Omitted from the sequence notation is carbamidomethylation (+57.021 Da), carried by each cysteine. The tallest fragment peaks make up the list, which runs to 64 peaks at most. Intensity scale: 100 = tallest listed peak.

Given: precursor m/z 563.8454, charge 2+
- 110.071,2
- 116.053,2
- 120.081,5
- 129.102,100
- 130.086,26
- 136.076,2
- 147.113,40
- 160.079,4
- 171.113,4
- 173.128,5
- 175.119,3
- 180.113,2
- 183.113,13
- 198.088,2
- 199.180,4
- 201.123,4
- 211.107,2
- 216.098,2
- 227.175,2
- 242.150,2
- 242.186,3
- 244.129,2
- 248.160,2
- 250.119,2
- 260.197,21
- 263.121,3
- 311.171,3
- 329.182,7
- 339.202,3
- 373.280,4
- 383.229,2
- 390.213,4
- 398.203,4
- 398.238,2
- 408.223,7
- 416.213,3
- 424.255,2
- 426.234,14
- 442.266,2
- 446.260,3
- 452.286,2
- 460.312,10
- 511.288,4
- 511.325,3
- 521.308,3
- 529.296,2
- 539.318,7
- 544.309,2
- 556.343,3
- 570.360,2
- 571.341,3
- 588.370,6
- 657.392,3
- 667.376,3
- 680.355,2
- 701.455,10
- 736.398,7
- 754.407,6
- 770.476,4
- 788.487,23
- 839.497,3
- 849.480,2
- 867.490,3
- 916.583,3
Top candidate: (pyro)-QVKSLQSLLK (confidence 99%)
PTMs: cyclisation to pyroglutamate on the N-terminus; Molecular formula: C51H91N13O15; Intensity explained: 85%; Measured neutral mass: 1125.676 Da; Residues whose order the peaks leave open: Q1-V2
Interpreted peaks:
y1 147.113
y2 260.197
y3 373.280
y4 460.312
y5 588.370
y6 701.455
y7 788.487
y8 916.583
b2 211.107
b3 339.202
b4 426.234
b5 539.318
b6 667.376
b7 754.407
b8 867.490
y1-H2O 129.102
y1-NH3 130.086
y2-H2O 242.186
y5-H2O 570.360
y5-NH3 571.341
y7-H2O 770.476
b4-H2O 408.223
b5-H2O 521.308
b7-H2O 736.398
b8-H2O 849.480
a2 183.113
a4 398.238
a5 511.325
a8 839.497
int SL-CO 173.128
int QS-H2O 198.088
int LL-CO 199.180
int SL 201.123
int QS 216.098
int LL 227.175
int LQ 242.150
int SLQ-H2O 311.171
int SLQ 329.182
int SLQS 416.213
int LQSL 442.266

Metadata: The sample analysed here came from Homo sapiens. Conditions of this sample: clinical group: histologically normal; time: adult; material: heart; extract: basic reversed-phase peptide fractionation; method: basic reversed-phase fractionation, LTQ Orbitrap Elite; fraction: 05. Proteins were subjected to digestion with trypsin. Fragmentation = HCD.